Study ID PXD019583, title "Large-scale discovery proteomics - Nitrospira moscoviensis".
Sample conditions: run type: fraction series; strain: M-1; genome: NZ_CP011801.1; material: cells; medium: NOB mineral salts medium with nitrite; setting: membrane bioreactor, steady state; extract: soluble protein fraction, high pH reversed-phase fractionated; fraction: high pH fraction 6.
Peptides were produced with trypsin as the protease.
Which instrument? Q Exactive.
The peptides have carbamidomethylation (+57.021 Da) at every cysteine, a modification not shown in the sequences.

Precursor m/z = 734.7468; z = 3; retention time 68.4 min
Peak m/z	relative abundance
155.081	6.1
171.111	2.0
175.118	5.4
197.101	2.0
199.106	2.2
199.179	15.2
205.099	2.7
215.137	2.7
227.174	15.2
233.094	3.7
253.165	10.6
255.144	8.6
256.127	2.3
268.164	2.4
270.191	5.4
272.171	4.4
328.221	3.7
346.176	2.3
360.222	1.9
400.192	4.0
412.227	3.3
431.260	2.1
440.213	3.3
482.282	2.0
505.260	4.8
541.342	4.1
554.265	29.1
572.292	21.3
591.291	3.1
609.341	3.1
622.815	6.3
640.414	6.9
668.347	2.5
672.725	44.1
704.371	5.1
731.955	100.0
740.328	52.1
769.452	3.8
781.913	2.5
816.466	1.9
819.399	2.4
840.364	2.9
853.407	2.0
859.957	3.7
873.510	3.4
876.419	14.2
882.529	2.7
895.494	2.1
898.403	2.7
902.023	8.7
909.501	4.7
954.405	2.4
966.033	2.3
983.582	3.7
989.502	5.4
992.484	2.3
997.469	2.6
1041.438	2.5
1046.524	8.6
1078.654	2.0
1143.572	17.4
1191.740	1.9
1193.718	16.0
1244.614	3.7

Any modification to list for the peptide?
The answer is no.

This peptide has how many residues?
A total of 21 residues.

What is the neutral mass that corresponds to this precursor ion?
2201.219 Da, from (m/z − 1.00728) × 3.

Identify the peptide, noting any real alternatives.
#1 ADGRGPADIRPITIEVGVLPR - 0.99

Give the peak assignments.
y13²⁺: 731.955
b8: 740.328
y19³⁺: 672.725
b6: 554.265
y11: 1193.718
y17²⁺: 902.023
y2-NH3: 255.144
y6: 640.414
int GP: 155.081
int IR: 270.191
y1: 175.118
b10²⁺: 505.260
y2: 272.171
y5: 541.342
b4: 400.192
y7: 769.452
int ITI: 328.221
b17²⁺: 859.957
y9: 983.582
y16²⁺: 873.510
int IT: 215.137
y8: 882.529
b15²⁺: 781.913
b10-NH3: 992.484
b19²⁺: 966.033
y10-H2O: 1078.654
b9: 853.407
y15-NH3²⁺: 816.466